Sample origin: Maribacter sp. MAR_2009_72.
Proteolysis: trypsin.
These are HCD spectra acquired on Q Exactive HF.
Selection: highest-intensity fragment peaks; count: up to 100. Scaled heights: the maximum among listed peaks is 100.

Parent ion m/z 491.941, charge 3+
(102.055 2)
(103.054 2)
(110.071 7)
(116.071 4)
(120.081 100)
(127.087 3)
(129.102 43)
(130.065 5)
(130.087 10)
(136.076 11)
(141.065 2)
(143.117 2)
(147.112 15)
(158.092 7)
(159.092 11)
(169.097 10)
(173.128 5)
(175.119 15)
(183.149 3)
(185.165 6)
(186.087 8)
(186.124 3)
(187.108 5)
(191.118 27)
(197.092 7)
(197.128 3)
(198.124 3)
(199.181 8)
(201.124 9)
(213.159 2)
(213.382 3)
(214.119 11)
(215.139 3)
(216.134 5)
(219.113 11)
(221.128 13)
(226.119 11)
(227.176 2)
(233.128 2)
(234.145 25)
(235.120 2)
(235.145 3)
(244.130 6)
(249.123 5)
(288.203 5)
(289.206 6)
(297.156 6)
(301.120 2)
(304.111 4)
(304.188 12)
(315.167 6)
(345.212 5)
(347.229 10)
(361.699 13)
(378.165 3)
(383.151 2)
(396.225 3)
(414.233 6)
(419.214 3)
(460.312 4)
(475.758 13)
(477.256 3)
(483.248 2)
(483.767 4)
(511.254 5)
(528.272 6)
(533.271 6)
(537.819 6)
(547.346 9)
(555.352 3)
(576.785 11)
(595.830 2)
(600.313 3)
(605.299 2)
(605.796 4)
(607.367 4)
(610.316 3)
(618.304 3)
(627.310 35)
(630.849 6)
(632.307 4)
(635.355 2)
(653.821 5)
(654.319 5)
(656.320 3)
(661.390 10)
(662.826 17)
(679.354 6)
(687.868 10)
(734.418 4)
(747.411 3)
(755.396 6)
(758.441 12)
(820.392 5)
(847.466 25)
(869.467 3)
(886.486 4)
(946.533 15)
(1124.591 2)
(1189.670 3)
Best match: VNADKVWNSLISK
ID confidence: confident, 99%
Modifications: none
Molecular formula: C66H108N18O20
Monoisotopic mass: 1472.7987 Da
Explained intensity: 33%
Cleavages seen: 12 of 12
Neutral mass: 1472.801 Da
Peak assignments:
129.10  y1-18
234.15  y2
847.47  y7
147.11  y1
946.53  y8
159.09  imm W
214.12  b2
687.87  y12^2
347.23  y3
661.39  y6
130.09  y1-17
547.35  y5
197.09  b2-17
414.23  int(ADKV)
679.35  y12-17^2
315.17  int(ADK)
528.27  b5
630.85  y11^2
537.82  y9^2
511.25  b5-17
216.13  y2-18
460.31  y4
1189.67  y10
610.32  b6-17
186.12  a2
383.15  b4-17